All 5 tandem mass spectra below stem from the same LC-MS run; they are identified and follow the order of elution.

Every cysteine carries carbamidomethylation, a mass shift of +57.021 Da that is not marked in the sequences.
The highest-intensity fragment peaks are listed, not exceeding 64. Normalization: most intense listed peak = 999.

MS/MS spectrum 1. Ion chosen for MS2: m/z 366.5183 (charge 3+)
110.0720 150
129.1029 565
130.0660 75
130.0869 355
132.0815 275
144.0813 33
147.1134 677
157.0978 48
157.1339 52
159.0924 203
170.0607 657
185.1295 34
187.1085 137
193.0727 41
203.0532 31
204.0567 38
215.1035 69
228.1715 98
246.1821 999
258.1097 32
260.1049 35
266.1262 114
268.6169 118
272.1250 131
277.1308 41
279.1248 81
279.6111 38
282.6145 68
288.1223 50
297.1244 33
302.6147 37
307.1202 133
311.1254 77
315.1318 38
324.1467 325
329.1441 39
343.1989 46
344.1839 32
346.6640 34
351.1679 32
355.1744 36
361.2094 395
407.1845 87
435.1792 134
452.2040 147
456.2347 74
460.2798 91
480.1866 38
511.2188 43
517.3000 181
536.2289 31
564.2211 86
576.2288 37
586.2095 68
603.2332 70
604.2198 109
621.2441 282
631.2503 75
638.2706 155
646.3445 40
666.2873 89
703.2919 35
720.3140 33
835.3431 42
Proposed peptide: WHQEGVDVK
Conf.: confident, 99%
Fragment annotation:
147.1134  y1+
246.1821  y2+
361.2094  y3+
460.2798  y4+
517.3000  y5+
646.3445  y6+
456.2347  y8++
324.1467  b2+
452.2040  b3+
638.2706  b5+
129.1029  y1-H2O+
130.0869  y1-NH3+
228.1715  y2-H2O+
343.1989  y3-H2O+
344.1839  y3-NH3+
435.1792  b3-NH3+
564.2211  b4-NH3+
282.6145  b4-NH3++
621.2441  b5-NH3+
311.1254  b5-NH3++
720.3140  b6-NH3+
835.3431  b7-NH3+
157.0978  GV internal
187.1085  VD-CO internal
215.1035  VD internal
258.1097  QE internal
266.1262  HQ internal
272.1250  GVD internal
315.1318  QEG internal
110.0720  imm H
159.0924  imm W

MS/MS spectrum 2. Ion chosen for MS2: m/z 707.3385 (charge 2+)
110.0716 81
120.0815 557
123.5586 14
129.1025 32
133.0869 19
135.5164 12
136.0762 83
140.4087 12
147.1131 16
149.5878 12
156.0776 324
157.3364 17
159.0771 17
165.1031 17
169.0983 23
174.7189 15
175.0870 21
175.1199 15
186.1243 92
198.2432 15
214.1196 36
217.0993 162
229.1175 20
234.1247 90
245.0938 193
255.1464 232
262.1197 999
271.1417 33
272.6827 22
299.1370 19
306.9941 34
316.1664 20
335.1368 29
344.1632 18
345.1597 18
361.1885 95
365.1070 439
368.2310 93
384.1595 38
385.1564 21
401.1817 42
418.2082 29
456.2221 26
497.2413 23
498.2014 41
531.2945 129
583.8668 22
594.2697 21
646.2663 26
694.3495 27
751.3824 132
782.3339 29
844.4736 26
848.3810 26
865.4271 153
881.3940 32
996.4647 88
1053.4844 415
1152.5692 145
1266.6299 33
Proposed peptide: FNVGMNGYYIVH
Conf.: confident, 99%
Fragment annotation:
156.0776  y1+
255.1464  y2+
368.2310  y3+
531.2945  y4+
751.3824  y6+
865.4271  y7+
996.4647  y8+
1053.4844  y9+
262.1197  b2+
361.1885  b3+
418.2082  b4+
245.0938  b2-NH3+
344.1632  b3-NH3+
401.1817  b4-NH3+
646.2663  b6-NH3+
234.1247  a2+
186.1243  NV-CO internal
214.1196  NV internal
271.1417  NVG internal
335.1368  NGY internal
384.1595  GYY internal
497.2413  GYYI internal
498.2014  NGYY internal
110.0716  imm H
120.0815  imm F
136.0762  imm Y

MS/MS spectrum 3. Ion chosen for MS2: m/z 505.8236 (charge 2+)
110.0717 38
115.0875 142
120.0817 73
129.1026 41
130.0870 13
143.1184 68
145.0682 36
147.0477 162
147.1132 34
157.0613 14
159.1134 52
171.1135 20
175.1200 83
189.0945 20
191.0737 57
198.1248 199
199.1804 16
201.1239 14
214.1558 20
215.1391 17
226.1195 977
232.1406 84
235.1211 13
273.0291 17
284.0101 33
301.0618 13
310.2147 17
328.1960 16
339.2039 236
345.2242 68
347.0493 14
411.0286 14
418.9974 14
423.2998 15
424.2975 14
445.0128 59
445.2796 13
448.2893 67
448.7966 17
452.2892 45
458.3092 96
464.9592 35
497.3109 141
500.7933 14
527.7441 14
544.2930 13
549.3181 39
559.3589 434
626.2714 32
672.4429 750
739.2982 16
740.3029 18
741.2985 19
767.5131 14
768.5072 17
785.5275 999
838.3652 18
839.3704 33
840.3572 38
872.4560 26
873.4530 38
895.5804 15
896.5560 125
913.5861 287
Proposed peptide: PQILTLIGR
Conf.: confident, 99%
Fragment annotation:
175.1200  y1+
232.1406  y2+
345.2242  y3+
458.3092  y4+
559.3589  y5+
672.4429  y6+
785.5275  y7+
913.5861  y8+
226.1195  b2+
339.2039  b3+
452.2892  b4+
328.1960  y3-NH3+
767.5131  y7-H2O+
768.5072  y7-NH3+
895.5804  y8-H2O+
896.5560  y8-NH3+
448.2893  y8-H2O++
198.1248  a2+
497.3109  precursor-NH3++
143.1184  IG-CO internal
171.1135  IG internal
215.1391  LT internal

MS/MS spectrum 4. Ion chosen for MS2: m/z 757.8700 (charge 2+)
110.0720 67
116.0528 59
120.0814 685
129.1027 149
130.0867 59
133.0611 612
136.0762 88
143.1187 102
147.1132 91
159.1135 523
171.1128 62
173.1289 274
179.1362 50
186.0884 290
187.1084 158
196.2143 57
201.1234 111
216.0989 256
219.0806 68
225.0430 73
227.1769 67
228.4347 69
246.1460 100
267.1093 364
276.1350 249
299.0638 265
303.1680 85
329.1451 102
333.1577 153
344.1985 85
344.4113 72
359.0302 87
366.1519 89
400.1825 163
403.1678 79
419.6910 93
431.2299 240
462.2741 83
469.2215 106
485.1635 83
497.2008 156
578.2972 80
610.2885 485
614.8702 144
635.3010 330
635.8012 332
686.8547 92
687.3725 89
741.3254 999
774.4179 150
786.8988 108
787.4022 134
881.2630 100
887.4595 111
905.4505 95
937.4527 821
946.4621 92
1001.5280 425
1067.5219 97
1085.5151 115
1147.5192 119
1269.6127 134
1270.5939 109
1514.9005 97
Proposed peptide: HETEIMPVFQGLN
Conf.: confident, 99%
Fragment annotation:
133.0611  y1+
246.1460  y2+
303.1680  y3+
431.2299  y4+
578.2972  y5+
774.4179  y7+
905.4505  y8+
267.1093  b2+
497.2008  b4+
610.2885  b5+
741.3254  b6+
419.6910  b7++
937.4527  b8+
469.2215  b8++
1269.6127  b11+
635.3010  b11++
1001.5280  y9-NH3+
143.1187  GL-CO internal
171.1128  GL internal
186.0884  QG internal
276.1350  FQ internal
333.1577  FQG internal
344.1985  PVF internal
110.0720  imm H
120.0814  imm F
635.8012  b11++ isotope

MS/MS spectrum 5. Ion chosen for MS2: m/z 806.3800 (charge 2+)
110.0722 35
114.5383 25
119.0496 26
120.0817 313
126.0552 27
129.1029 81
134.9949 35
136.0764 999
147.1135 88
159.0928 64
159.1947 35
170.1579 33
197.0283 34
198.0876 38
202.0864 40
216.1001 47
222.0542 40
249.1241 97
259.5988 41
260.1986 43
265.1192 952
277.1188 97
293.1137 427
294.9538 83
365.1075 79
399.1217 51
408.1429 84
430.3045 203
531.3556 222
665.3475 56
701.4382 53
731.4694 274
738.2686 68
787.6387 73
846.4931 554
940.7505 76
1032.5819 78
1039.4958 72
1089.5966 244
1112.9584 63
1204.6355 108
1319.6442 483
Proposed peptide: YEDDGWDSLTGLLK
Conf.: confident, 99%
Fragment annotation:
147.1135  y1+
260.1986  y2+
430.3045  y4+
531.3556  y5+
731.4694  y7+
846.4931  y8+
1032.5819  y9+
1089.5966  y10+
1204.6355  y11+
1319.6442  y12+
293.1137  b2+
408.1429  b3+
129.1029  y1-H2O+
265.1192  a2+
136.0764  imm Y
159.0928  imm W

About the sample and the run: Sample origin: Homo sapiens. Fragmentation by HCD.